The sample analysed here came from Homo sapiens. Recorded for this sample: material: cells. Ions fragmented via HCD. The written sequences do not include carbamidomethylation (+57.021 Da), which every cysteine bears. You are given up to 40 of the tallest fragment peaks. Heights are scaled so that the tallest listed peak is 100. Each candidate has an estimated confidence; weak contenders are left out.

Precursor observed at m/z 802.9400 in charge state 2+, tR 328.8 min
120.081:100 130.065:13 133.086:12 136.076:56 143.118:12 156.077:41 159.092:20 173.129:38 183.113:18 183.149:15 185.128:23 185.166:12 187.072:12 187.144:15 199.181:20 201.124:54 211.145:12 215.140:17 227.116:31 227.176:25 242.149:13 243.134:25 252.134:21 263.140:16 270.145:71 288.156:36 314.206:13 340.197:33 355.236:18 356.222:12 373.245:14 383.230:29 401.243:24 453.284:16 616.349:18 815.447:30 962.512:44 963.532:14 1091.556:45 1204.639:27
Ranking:
  LSSLLEFAQYLLAH - 99%
PTMs: none | Intensity explained: 81% | Cleavages seen: 11 of 13 | Neutral mass: 1603.865 Da | Residues whose order the peaks leave open: L1-S2, A8-Q9
Fragment assignments:
120.081 100 Imm-F
130.065 13 ?
133.086 12 ?
136.076 56 Imm-Y
143.118 12 ?
156.077 41 y1+
159.092 20 ?
173.129 38 a2+
183.113 18 b2-H2O+
183.149 15 ?
185.128 23 LA internal
185.166 12 ?
187.072 12 ?
187.144 15 ?
199.181 20 LL-CO internal
201.124 54 b2+
211.145 12 ?
215.140 17 LE-CO internal
227.116 31 y2+
227.176 25 LL internal
242.149 13 ?
243.134 25 LE internal
252.134 21 ?
263.140 16 ?
270.145 71 b3-H2O+
288.156 36 b3+
314.206 13 SLL internal
340.197 33 y3+
355.236 18 ?
356.222 12 LLE internal
373.245 14 a4+
383.230 29 b4-H2O+
401.243 24 b4+
453.284 16 y4+
616.349 18 y5+
815.447 30 y7+
962.512 44 y8+
963.532 14 ?
1091.556 45 y9+
1204.639 27 y10+